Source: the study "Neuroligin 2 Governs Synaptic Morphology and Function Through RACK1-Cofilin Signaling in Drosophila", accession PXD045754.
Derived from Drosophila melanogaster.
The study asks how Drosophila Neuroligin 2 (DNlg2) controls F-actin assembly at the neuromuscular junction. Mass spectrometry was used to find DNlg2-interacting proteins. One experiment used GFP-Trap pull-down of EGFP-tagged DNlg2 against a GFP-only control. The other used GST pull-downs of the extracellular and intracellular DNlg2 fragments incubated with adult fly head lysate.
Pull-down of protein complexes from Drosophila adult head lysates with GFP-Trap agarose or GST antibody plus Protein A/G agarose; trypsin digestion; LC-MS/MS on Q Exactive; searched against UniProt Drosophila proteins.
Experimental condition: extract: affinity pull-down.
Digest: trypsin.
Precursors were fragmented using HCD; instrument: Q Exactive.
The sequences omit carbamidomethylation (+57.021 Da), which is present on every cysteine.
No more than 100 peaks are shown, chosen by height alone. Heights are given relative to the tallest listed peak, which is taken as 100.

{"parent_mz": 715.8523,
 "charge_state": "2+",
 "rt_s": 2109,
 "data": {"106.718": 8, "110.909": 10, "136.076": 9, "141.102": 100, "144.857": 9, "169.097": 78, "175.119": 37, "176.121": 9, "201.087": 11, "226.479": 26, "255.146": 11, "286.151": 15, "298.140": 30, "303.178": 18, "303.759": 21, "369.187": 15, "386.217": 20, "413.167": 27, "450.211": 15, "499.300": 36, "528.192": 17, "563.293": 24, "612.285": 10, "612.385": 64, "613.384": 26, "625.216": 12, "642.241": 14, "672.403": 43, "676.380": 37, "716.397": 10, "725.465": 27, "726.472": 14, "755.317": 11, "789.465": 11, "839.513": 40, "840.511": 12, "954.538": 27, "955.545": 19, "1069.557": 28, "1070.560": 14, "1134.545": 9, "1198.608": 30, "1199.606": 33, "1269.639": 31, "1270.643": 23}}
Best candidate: PAEDDNIIIM(ox)QR
Match probability: 0.99
Modified residues: oxidation on M10
Molecular formula: C59H99N17O22S
Monoisotopic mass: 1429.6871 Da
Explained intensity: 83%
Cleavages seen: 10 of 11
Order not fixed by the main ion series: P1-A2
Ions assigned: {"141.102": "a2", "169.097": "b2", "175.119": "y1", "176.121": "y1 iso1", "201.087": "AE internal", "286.151": "y2-NH3", "298.140": "b3", "303.178": "y2", "386.217": "y3-CH4SO", "413.167": "b4", "450.211": "y3", "499.300": "y4-CH4SO", "528.192": "b5", "563.293": "y4", "612.385": "y5-CH4SO", "613.384": "y5-CH4SO iso1", "625.216": "b6-NH3", "642.241": "b6", "676.380": "y5", "725.465": "y6-CH4SO", "726.472": "y6-CH4SO iso1", "755.317": "b7", "789.465": "y6", "839.513": "y7-CH4SO", "840.511": "y7-CH4SO iso1", "954.538": "y8-CH4SO", "955.545": "y8-CH4SO iso1", "1069.557": "y9-CH4SO", "1070.560": "y9-CH4SO iso1", "1198.608": "y10-CH4SO", "1199.606": "y10-CH4SO iso1", "1269.639": "y11-CH4SO", "1270.643": "y11-CH4SO iso1"}